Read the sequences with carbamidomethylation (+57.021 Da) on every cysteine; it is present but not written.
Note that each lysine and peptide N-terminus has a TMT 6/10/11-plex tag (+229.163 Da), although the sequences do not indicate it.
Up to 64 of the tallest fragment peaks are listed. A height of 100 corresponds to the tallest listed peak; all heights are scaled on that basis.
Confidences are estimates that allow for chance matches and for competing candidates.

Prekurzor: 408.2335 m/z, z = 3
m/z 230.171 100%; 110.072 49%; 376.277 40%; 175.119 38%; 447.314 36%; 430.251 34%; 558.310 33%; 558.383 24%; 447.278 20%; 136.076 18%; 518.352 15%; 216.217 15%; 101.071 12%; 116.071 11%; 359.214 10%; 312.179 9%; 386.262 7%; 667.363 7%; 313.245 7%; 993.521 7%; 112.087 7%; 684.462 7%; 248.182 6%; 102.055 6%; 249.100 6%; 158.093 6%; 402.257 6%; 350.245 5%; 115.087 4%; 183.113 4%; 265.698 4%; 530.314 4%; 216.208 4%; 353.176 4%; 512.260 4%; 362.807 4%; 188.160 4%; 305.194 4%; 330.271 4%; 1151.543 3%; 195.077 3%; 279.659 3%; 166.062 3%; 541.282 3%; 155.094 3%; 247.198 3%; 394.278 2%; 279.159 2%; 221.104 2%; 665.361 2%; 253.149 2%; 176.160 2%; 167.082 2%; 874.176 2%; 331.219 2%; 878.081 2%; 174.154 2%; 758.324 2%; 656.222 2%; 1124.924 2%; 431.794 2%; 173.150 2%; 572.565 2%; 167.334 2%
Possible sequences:
1) EAQM(+15.99)AAK [99%]
PTMs: oxidation on M4
Formula: C46[13C]8H93N11[15N]2O16S
Theoretical neutral mass: 1221.6793 Da
Precursor mass error: -0.5 ppm
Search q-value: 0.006
Protein: Stathmin (STMN1, P16949)
Protein's organism: Homo sapiens
Residues whose order the peaks leave open: none
Annotation:
101.071 immonium Q
102.055 immonium E
230.171 cleaved tag
331.219 a1+
359.214 b1+
376.277 y1+
402.257 a2+
430.251 b2+
447.314 y2+
518.352 y3+
530.314 a3+
541.282 b3-NH3+
558.310 b3+

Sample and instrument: Sample origin: Homo sapiens. Sample details: strain: iPSC line with NKX2-1 GFP and SFTPC tdTomato reporters; material: iPSC-derived alveolar epithelial type 2 cells; genotype: doxycycline-inducible KRAS G12D in AAVS1; extract: whole proteome; tmt mix: doxycycline vs vehicle. Proteins were digested with trypsin. Run on Q Exactive HF-X. Note that fragments of known charge are reported as if singly charged.